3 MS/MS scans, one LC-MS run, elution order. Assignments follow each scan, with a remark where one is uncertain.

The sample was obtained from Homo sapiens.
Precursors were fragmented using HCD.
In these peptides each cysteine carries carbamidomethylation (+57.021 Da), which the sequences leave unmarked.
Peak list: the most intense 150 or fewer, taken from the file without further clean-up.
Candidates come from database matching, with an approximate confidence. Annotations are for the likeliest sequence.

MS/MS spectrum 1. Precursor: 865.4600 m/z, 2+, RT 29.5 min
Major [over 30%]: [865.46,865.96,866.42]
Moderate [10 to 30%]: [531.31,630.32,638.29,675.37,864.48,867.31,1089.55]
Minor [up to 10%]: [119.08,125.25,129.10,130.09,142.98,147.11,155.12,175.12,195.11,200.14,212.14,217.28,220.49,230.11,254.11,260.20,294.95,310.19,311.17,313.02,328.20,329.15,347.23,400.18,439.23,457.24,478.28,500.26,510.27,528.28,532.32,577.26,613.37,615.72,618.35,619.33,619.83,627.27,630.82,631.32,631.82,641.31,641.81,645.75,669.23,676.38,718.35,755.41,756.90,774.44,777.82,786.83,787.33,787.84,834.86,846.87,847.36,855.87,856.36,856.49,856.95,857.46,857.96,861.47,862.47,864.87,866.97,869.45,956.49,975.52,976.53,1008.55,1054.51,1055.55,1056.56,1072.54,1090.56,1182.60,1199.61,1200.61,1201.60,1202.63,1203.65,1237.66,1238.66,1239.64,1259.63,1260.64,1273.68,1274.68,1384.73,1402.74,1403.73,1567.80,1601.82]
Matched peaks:
| m/z | ion |
|---|---|
| 147.11 | y1 +K |
| 260.20 | y2 +I |
| 347.23 | y3 +S |
| 531.31 | y5 +PS |
| 618.35 | y6 +S |
| 675.37 | y7 +G |
| 774.44 | y8 +V |
| 861.47 | y9 +S |
| 975.52 | y10 +N |
| 1089.55 | y11 +N |
| 1202.63 | y12 +I |
| 1273.68 | y13 +A |
| 1402.74 | y14 +E |
| 1601.82 | y16 +AQ |
| 200.14 | b2 +KA |
| 328.20 | b3 +Q |
| 457.24 | b4 +E |
| 528.28 | b5 +A |
| 755.41 | b7 +IN |
| 869.45 | b8 +N |
| 956.49 | b9 +S |
| 1055.55 | b10 +V |
| 1199.61 | b12 +GS |
| 129.10 | y1-H2O |
| 130.09 | y1-NH3 |
| 1072.54 | y11-NH3 |
| 1384.73 | y14-H2O |
| 756.90 | y15-H2O++ |
| 310.19 | b3-H2O |
| 311.17 | b3-NH3 |
| 439.23 | b4-H2O |
| 510.27 | b5-H2O |
| 1182.60 | b12-NH3 |
| 856.95 | precursor-NH3++ |
| 865.46 | precursor++ |
| 329.15 | int AQE |
| 400.18 | int AQEA |
| 532.32 | y5 13C |
| 676.38 | y7 13C |
| 857.46 | precursor-NH3++ 13C |
| 857.96 | precursor-NH3++ 13C2 |
| 862.47 | y9 13C |
| 865.96 | precursor++ 13C |
| 976.53 | y10 13C |
| 1090.56 | y11 13C |
| 1200.61 | b12 13C |
| 1201.60 | b12 13C2 |
| 1274.68 | y13 13C |
Best hit: KAQEAINNSVGSPSSIK
Reliability: near certain
PTMs: none
Precursor mass error: +2.8 ppm
Backbone bonds with an ion: 15 of 16
Order not shown by the fragments: P13-S14

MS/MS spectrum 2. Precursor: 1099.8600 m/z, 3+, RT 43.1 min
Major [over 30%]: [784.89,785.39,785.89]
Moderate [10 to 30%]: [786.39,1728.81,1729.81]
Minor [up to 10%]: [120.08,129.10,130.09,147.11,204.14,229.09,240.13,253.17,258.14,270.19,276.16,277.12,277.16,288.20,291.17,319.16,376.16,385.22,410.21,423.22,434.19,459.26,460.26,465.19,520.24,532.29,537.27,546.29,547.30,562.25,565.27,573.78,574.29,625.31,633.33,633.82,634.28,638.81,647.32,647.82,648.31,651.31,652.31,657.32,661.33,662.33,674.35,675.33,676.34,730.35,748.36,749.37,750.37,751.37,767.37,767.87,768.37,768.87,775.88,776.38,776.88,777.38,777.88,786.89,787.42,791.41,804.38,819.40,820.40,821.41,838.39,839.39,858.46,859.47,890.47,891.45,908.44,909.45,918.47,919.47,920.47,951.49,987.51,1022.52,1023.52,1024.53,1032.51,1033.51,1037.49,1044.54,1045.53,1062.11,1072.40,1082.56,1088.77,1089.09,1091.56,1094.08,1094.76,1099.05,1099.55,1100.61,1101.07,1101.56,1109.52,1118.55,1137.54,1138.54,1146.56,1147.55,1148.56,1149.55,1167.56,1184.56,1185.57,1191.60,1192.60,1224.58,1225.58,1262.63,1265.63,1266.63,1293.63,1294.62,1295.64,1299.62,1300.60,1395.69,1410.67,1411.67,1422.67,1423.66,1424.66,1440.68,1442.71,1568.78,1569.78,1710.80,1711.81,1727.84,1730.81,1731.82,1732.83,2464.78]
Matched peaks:
| m/z | ion |
|---|---|
| 147.11 | y1 +K |
| 319.16 | y3 +GD |
| 434.19 | y4 +D |
| 562.25 | y5 +Q |
| 675.33 | y6 +L |
| 838.39 | y7 +Y |
| 951.49 | y8 +L |
| 1022.52 | y9 +A |
| 1727.84 | y16 |
| 748.36 | b6 |
| 1037.49 | b18++ |
| 129.10 | y1-H2O |
| 130.09 | y1-NH3 |
| 657.32 | y6-H2O |
| 1118.55 | y10-H2O |
| 1440.68 | y13-NH3 |
| 1710.80 | y16-NH3 |
| 730.35 | b6-H2O |
| 776.38 | b13-H2O++ |
| 120.08 | imm F |
| 676.34 | y6 13C |
| 749.37 | b6 13C |
| 776.88 | b13-H2O++ 13C |
| 777.38 | b13-H2O++ 13C2 |
| 777.88 | b13-H2O++ 13C3 |
| 839.39 | y7 13C |
| 1023.52 | y9 13C |
| 1024.53 | y9 13C2 |
| 1711.81 | y16-NH3 13C |
Best hit: EGERLYLCGEFSKAAQSFSNALYLQDGDK picked at isotope +1
Reliability: toss-up

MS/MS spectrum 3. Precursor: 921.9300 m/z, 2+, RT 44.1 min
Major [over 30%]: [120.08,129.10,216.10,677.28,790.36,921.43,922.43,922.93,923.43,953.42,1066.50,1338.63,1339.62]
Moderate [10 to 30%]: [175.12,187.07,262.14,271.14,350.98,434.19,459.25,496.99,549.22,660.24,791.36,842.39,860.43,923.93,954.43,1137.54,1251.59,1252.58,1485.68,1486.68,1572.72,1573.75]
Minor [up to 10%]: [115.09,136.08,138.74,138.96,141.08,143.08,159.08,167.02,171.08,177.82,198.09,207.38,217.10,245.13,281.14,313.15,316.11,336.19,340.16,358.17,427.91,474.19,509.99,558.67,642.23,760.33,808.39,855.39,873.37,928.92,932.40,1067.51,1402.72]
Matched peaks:
| m/z | ion |
|---|---|
| 262.14 | y2 +KN(+0.98) |
| 434.19 | y4 +GD |
| 549.22 | y5 +D |
| 677.28 | y6 +Q |
| 790.36 | y7 +L |
| 953.42 | y8 +Y |
| 1066.50 | y9 +L |
| 1137.54 | y10 +A |
| 1251.59 | y11 +N |
| 1338.63 | y12 +S |
| 1485.68 | y13 +F |
| 1572.72 | y14 +S |
| 143.08 | b2 +AA |
| 271.14 | b3 +Q |
| 358.17 | b4 +S |
| 660.24 | y6-NH3 |
| 842.39 | y15-NH3++ |
| 340.16 | b4-H2O |
| 760.33 | b8-NH3 |
| 115.09 | a2 |
| 198.09 | int QS-H2O |
| 216.10 | int QS |
| 120.08 | imm F |
| 136.08 | imm Y |
| 217.10 | int QS 13C |
| 791.36 | y7 13C |
| 954.43 | y8 13C |
| 1339.62 | y12 13C |
| 1486.68 | y13 13C |
Best hit: AAQSFSNALYLQDGDKN(+0.98)
Reliability: near certain
PTMs: deamidation on N17
Precursor mass error: +1.2 ppm
Backbone bonds with an ion: 13 of 16
Order not shown by the fragments: G14-D15, K16-N17